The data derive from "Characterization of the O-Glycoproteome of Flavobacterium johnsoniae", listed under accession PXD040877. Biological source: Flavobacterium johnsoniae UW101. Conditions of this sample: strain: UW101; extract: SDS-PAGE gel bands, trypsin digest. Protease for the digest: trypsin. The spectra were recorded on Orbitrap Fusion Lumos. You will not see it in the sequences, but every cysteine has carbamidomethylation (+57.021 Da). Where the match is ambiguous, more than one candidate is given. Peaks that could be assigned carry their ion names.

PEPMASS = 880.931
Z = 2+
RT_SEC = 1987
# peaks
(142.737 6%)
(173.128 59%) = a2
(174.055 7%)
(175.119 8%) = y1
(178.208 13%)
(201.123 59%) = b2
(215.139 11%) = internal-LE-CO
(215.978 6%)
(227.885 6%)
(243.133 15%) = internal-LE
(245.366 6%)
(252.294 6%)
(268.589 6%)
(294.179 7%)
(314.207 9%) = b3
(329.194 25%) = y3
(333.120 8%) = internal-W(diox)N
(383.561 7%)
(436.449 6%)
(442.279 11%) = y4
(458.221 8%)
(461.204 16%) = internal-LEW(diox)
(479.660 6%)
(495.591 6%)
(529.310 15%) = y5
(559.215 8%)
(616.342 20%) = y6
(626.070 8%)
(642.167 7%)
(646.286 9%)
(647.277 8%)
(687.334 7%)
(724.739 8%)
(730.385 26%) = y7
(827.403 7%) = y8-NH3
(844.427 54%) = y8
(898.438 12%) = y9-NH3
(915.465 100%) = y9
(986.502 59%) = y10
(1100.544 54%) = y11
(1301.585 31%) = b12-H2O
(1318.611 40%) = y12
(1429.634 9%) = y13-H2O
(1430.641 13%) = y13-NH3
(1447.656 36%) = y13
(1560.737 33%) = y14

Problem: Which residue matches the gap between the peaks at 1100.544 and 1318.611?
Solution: They sit 218.067 apart, and that matches tryptophan (W) with dioxidation (residue mass 218.069).

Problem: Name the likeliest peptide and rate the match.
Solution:
  TVLEW(diox)NAANNSSLGPR (strong, 90%)

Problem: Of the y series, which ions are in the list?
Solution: y1, y3, y4, y5, y6, y7, y8, y9, y10, y11, y12, y13 and y14.

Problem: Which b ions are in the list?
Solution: b2 and b3.

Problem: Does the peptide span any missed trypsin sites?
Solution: No.

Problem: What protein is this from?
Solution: Candidate beta-glycosidase glycoside hydrolase family 5 (Fjoh_1905, A5FIN0), residues 350 to 365.